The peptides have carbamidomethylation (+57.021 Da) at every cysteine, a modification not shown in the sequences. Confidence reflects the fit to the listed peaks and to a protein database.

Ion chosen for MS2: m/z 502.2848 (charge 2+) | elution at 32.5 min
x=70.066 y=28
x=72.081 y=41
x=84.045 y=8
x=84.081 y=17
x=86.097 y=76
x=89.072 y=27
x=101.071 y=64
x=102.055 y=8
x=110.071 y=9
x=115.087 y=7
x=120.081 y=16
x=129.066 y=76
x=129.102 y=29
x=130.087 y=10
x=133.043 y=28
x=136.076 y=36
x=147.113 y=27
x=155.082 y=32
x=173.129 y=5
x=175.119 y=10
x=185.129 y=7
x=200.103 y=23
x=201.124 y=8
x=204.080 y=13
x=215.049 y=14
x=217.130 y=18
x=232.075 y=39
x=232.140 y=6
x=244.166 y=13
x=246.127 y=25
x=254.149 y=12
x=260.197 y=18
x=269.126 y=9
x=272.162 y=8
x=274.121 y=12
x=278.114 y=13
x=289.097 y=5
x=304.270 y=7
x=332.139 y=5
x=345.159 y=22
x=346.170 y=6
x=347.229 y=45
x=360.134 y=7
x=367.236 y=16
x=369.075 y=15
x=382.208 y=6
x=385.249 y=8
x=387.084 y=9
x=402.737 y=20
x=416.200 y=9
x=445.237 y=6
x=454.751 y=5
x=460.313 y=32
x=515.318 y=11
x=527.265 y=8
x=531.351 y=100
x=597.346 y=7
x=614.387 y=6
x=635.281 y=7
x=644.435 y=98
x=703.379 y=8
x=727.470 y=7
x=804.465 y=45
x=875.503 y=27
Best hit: GAACIALSLK
Confidence: very high, 99%
Modified residues: only the fixed ones
Chemical formula: C43H78N12O13S
Precursor error: +1.8 ppm
Share of listed intensity explained: 68%
Bond coverage: 8 of 9
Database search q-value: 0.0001
Precursor neutral mass: 1002.555 Da
Order not shown by the fragments: G1-A2
Peak annotations:
- 84.081: immonium K-NH3
- 86.097: immonium L/I
- 101.071: a2
- 129.066: b2
- 129.102: y1-H2O
- 130.087: y1-NH3
- 133.043: immonium C(cam)
- 147.113: y1
- 173.129: LS-CO internal
- 185.129: IA internal
- 200.103: b3
- 201.124: LS internal
- 204.080: AC-CO internal
- 232.075: AC internal
- 246.127: CI-CO internal
- 254.149: ALS-H2O internal
- 260.197: y2
- 272.162: ALS internal
- 274.121: CI internal
- 332.139: a4
- 345.159: ACI internal
- 347.229: y3
- 360.134: b4
- 402.737: y7^2
- 416.200: AACI internal
- 460.313: y4
- 531.351: y5
- 644.435: y6
- 804.465: y7
- 875.503: y8

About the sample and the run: Biological source: Toxoplasma gondii GT1. Recorded for this sample: material: tachyzoites. Cleavage enzyme: trypsin. The experiment used Q Exactive as its mass spectrometer.